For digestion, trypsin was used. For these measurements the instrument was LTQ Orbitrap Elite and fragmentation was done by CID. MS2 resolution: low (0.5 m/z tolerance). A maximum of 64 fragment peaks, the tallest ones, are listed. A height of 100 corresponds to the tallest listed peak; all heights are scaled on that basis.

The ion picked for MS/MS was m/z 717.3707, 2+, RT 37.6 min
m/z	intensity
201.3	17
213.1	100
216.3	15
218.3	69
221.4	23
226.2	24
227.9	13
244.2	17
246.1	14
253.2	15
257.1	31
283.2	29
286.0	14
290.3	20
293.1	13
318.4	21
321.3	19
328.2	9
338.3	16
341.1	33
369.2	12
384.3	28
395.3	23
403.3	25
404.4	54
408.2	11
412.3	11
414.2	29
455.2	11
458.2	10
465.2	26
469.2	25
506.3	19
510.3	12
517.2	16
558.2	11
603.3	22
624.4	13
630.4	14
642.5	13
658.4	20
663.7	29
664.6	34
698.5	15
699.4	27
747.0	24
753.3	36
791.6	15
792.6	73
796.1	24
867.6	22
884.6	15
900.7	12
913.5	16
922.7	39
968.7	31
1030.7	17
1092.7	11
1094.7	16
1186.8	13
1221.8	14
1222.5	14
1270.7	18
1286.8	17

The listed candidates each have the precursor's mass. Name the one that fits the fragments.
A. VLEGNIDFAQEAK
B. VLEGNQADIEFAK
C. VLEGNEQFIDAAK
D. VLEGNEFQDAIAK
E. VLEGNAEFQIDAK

Chosen: C (VLEGNEQFIDAAK). For the b and y ions, the match counts are 5 for A, 4 for B, 10 for C, 7 for D and 4 for E.

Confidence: 0.99
Ions assigned:
ion	m/z
b2	213.1
y2	218.3
y4	404.4
b6-H2O	624.4
b6	642.5
y6	664.6
y7	792.6
b9	1030.7
y10	1092.7
y11	1221.8
b12-NH3	1270.7